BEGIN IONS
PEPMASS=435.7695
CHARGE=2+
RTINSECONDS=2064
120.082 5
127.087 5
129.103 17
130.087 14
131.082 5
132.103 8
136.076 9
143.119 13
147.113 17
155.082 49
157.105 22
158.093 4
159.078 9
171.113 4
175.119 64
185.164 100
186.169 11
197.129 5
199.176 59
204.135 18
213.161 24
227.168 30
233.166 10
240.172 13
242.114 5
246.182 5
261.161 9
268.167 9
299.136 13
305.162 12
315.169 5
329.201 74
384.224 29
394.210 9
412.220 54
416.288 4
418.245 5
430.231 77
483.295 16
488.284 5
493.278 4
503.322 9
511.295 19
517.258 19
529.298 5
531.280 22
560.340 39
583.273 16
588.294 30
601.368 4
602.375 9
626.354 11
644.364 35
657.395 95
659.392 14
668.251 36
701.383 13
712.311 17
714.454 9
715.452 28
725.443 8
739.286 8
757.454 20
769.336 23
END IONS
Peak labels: 129.10 (y1-H2O), 130.09 (y1-NH3), 147.11 (y1), 204.14 (y2), 315.17 (y3-H2O), 412.22 (y4-H2O), 430.23 (y4), 531.28 (y5), 626.35 (y6-H2O), 644.36 (y6), 757.45 (y7)
Match: ILLTPEGK, almost certain, 99%
PTMs: none | Molecular formula: C40H71N9O12 | Precursor mass error: +2.6 ppm | Share of listed intensity explained: 22% | Bond coverage: 6 of 7 | Taxon: Brucella abortus | Neutral mass: 869.524 Da | Stretches of unproven order: P5-E6

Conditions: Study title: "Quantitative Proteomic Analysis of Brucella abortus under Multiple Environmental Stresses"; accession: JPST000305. Organism(s): Brucella abortus. Proteins were cut into peptides with trypsin. Acquisition was done on Q Exactive.